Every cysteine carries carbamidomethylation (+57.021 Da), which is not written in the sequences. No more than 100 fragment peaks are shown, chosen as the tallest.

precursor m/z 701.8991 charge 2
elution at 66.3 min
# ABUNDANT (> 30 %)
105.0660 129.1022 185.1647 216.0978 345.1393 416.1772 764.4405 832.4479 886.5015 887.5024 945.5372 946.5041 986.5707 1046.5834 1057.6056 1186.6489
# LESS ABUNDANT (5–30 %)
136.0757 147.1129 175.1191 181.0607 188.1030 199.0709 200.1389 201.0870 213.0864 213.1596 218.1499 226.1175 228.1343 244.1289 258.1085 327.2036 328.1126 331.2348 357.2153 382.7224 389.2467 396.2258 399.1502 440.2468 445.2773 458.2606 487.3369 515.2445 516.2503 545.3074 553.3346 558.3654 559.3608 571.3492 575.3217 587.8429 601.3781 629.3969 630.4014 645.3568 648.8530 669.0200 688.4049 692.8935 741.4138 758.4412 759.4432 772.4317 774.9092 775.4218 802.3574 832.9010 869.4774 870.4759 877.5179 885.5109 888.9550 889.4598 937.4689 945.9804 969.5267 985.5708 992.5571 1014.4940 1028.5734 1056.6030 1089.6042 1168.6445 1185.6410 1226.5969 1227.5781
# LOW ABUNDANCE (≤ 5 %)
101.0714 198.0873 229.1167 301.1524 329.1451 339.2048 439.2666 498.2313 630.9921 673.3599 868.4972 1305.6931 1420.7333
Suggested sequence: LDKTLGSIADLTR
Est. probability: 99%
Modifications: none
Elemental formula: C60H107N17O21
Precursor mass error: +0.6 ppm
Explained intensity: 20%
Order not shown by the fragments: A9-D10, L11-T12
Labelled peaks:
* 175.1191 = y1
* 389.2467 = y3
* 575.3217 = y5
* 688.4049 = y6
* 775.4218 = y7
* 832.4479 = y8
* 945.5372 = y9
* 1046.5834 = y10
* 587.8429 = y11²⁺
* 645.3568 = y12²⁺
* 229.1167 = b2
* 357.2153 = b3
* 458.2606 = b4
* 571.3492 = b5
* 1028.5734 = y10-H2O
* 339.2048 = b3-H2O
* 440.2468 = b4-H2O
* 553.3346 = b5-H2O
* 692.8935 = prec-H2O²⁺
Probably co-isolated: SQEAVQEALNLAK (2+), giving y1 147.1129, b2 216.0978, y2 218.1499, y3 331.2348, b3 345.1393, b4 416.1772, y4 445.2773, b5 515.2445, y6 629.3969, y7 758.4412, y8 886.5015, y9 985.5708, y10 1056.6030, y11 1185.6410

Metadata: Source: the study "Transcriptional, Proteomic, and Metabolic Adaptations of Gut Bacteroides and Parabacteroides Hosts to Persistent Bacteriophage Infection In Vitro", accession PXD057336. Proteolysis: trypsin. The peptide ions were fragmented by HCD; the mass spectrometer was Orbitrap Exploris 480.